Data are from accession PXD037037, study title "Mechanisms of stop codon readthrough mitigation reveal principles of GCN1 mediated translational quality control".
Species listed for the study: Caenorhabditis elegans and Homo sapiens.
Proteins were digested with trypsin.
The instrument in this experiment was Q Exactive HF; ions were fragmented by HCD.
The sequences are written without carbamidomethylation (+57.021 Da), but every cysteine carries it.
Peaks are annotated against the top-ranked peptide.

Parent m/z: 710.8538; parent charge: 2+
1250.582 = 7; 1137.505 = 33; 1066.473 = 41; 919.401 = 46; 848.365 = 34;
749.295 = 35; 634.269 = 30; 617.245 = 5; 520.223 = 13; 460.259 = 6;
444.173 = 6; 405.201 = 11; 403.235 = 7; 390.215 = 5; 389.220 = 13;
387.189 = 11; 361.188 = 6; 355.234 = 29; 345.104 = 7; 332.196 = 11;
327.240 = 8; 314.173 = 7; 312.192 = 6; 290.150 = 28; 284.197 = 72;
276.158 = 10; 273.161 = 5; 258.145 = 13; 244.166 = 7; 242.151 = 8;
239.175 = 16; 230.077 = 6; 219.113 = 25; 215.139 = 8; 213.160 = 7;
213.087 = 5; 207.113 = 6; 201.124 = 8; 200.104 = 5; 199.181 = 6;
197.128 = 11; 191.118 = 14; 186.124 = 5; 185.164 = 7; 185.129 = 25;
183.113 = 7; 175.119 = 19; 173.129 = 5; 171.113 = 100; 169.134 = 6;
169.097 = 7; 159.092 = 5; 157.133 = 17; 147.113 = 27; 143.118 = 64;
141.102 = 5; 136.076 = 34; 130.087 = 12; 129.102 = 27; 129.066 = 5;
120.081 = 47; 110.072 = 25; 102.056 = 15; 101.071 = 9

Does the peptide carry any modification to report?
No.

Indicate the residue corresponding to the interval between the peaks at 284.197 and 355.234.
Spacing 71.037 -> alanine (A), residue mass 71.037.

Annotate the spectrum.
147.113 y1; 276.158 y2; 405.201 y3; 520.223 y4; 634.269 y5; 749.295 y6; 848.365 y7; 919.401 y8; 1066.473 y9; 1137.505 y10; 1250.582 y11; 171.113 b2; 284.197 b3; 355.234 b4; 129.102 y1-H2O; 130.087 y1-NH3; 258.145 y2-H2O; 387.189 y3-H2O; 617.245 y5-NH3; 143.118 a2; 327.240 a4; 157.133 internal-IA-CO; 185.129 internal-IA; 185.164 internal-VI-CO; 191.118 internal-AF-CO; 213.160 internal-VI; 219.113 internal-AF; 230.077 internal-DN; 290.150 internal-AFA; 332.196 internal-IAF; 345.104 internal-DND; 389.220 internal-AFAV; 403.235 internal-IAFA; 444.173 internal-VDND; 102.056 immonium E; 120.081 immonium F

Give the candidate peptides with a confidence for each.
AVIAFAVDNDEEK
Posterior probability: 0.99
Could also be: nothing close

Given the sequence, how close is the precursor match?
The calculated m/z equals 710.8514; accordingly, the error equals +3.4 ppm.

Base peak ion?
It is b2 at m/z 171.113: the first 2 residues (AV), charge 1+.

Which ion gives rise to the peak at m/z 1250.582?
The peak at m/z 1250.582 is the ion y11, which here means the last 11 residues (IAFAVDNDEEK), charge 1+.